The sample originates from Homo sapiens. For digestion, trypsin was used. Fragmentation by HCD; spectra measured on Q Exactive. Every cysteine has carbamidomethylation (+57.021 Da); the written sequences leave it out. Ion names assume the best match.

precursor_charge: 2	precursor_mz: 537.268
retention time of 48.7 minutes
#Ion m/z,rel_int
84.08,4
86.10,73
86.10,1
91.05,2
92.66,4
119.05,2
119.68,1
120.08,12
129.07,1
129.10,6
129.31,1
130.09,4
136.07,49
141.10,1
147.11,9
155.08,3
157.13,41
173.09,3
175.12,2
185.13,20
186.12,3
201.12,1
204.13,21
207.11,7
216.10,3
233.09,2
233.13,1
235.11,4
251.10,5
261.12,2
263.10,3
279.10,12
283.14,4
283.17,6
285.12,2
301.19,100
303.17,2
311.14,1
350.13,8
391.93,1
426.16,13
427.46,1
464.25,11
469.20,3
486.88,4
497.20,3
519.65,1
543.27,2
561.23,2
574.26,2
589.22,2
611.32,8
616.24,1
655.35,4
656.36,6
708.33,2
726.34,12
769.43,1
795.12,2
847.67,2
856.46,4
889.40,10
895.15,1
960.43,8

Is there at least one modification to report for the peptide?
Modifications to report: none.

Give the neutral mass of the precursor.
Result 1072.521 Da; calc: (m/z − 1.00728) × 2.

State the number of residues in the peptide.
Number of residues: 9.

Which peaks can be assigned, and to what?
147.11  y1 +K
204.13  y2 +G
301.19  y3 +P
464.25  y4 +Y
611.32  y5 +F
726.34  y6 +D
889.40  y7 +Y
960.43  y8 +A
185.13  b2 +LA
129.10  y1-18
130.09  y1-17
186.12  y2-18
283.17  y3-18
708.33  y6-18
157.13  a2
155.08  PG internal
207.11  AY-28 internal
233.13  YP-28 internal
235.11  AY internal
251.10  YD-28 internal
261.12  YP internal
263.10  DF internal
279.10  YD internal
283.14  FY-28 internal
311.14  FY internal
350.13  AYD internal
426.16  YDF internal
497.20  AYDF internal
589.22  YDFY internal
84.08  immonium K-17
86.10  immonium L/I
120.08  immonium F
136.07  immonium Y

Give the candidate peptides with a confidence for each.
LAYDFYPGK
P(correct): 0.99

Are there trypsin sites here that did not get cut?
Zero.

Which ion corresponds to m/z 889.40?
That peak, m/z 889.40, is y7: the last 7 residues (YDFYPGK), charge 1+.

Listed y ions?
y1, y2, y3, y4, y5, y6, y7 and y8.